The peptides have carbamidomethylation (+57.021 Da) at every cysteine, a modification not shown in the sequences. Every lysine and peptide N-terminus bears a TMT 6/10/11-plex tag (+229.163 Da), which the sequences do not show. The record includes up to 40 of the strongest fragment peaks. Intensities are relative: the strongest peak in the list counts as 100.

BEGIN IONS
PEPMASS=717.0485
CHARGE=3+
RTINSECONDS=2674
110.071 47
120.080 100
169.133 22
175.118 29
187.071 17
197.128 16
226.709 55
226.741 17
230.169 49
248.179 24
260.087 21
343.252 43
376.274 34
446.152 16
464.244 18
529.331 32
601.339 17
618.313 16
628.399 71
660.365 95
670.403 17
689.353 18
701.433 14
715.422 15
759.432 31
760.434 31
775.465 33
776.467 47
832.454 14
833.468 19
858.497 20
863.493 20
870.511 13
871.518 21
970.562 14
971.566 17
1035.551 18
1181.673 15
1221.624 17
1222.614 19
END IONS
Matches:
1. IWVFSGDADAVVPVTSTR: 99%
Formula: C95[13C]4H154N23[15N]O29
Monoisotopic mass: 2148.1418 Da
Mass error: -8.4 ppm
Intensity explained: 52%
Bonds covered: 9 of 17
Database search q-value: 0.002
Peak assignments: 120.08 = Imm-F | 169.13 = internal VP-CO | 175.12 = y1 | 187.07 = internal DA | 197.13 = internal VP | 230.17 = tag ion | 260.09 = internal SGD | 343.25 = b1 | 464.24 = y4 | 529.33 = b2 | 628.40 = b3 | 660.37 = y6 | 759.43 = y7 | 775.47 = b4 | 858.50 = y8

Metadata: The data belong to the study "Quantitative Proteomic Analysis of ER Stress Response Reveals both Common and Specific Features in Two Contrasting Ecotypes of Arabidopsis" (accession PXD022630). The analysed material came from Arabidopsis thaliana. Recorded for this sample: material: whole seedlings. The protein sample was treated with trypsin for digestion. For these measurements the instrument was Q Exactive and fragmentation was done by HCD.